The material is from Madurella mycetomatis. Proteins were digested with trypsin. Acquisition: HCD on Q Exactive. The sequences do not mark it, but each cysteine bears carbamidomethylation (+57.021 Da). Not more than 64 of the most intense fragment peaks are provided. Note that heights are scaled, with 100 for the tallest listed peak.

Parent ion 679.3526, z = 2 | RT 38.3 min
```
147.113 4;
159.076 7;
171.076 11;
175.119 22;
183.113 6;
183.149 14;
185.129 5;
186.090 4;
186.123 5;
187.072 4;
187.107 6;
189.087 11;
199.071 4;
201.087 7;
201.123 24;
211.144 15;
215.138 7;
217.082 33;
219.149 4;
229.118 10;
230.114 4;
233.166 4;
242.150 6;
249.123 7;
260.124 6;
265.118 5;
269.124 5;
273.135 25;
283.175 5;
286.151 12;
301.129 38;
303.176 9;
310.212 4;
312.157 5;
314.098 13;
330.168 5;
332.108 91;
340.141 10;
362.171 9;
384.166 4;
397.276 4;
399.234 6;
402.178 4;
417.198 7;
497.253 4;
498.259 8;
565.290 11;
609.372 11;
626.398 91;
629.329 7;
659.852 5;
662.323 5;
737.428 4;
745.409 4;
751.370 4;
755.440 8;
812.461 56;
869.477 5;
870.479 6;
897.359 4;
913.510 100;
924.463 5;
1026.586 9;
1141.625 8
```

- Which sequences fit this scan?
  TDDITGEPLIQR
Probability correct: 99%

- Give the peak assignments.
  175.119 [y1+], 303.176 [y2+], 626.398 [y5+], 755.440 [y6+], 812.461 [y7+], 913.510 [y8+], 1026.586 [y9+], 1141.625 [y10+], 217.082 [b2+], 332.108 [b3+], 286.151 [y2-NH3+], 399.234 [y3-NH3+], 609.372 [y5-NH3+], 737.428 [y6-H2O+], 199.071 [b2-H2O+], 314.098 [b3-H2O+], 189.087 [a2+], 159.076 [internal TG], 183.149 [internal PL-CO], 187.072 [internal GE], 201.123 [internal DI-CO], 211.144 [internal PL], 215.138 [internal IT], 229.118 [internal DI], 242.150 [internal IQ], 312.157 [internal DIT-H2O], 330.168 [internal DIT]

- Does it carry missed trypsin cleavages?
  No missed cleavages.

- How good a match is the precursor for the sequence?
  Using the theoretical m/z of 679.3515, one obtains an error of +1.6 ppm.

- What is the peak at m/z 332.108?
  Peak m/z 332.108 -> b3+: the first 3 residues (TDD), charge 1+.

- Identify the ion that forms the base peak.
  The ion y8+ accounts for m/z 913.510: the last 8 residues (TGEPLIQR), charge 1+.